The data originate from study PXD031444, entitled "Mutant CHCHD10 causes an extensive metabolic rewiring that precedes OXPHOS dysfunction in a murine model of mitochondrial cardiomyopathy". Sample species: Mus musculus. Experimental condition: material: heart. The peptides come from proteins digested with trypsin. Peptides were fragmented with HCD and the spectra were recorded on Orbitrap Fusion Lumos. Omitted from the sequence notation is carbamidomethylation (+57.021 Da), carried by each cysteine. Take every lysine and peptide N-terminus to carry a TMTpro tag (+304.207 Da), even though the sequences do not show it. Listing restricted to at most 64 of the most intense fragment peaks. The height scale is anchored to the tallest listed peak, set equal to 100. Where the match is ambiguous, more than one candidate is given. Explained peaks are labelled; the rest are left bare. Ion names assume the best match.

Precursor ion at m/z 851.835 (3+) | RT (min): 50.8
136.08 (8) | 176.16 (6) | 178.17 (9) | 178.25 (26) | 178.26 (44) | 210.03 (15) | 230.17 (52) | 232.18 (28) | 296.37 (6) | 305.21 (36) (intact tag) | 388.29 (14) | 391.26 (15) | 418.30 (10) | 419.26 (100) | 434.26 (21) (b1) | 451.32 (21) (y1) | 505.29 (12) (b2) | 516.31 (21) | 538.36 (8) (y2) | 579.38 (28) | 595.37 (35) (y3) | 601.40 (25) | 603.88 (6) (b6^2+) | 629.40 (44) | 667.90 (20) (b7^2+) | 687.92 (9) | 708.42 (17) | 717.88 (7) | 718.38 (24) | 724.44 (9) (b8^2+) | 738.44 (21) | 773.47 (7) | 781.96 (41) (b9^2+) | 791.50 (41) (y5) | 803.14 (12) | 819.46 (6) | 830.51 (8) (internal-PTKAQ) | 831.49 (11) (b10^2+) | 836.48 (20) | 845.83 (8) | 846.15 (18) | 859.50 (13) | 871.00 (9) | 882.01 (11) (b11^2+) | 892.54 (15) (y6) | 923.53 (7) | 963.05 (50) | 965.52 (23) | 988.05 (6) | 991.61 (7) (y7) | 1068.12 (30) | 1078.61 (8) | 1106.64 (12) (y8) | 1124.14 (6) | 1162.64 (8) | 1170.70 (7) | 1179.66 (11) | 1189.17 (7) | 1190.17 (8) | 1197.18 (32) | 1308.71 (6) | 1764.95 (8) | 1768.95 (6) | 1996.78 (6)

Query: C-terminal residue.
Lysine (K).

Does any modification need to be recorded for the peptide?
No.

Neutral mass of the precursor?
The expression (m/z − 1.00728) × 3 evaluates to 2552.483 Da.

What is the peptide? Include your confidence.
EAPTKAQIDVTPVGSK
How sure: 90%

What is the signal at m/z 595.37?
The signal at m/z 595.37 is annotated y3: the last 3 residues (GSK), charge 1+.

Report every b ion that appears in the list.
b1, b2, b6, b7, b8, b9, b10 and b11.

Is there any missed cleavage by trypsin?
Missed after K5; count 1.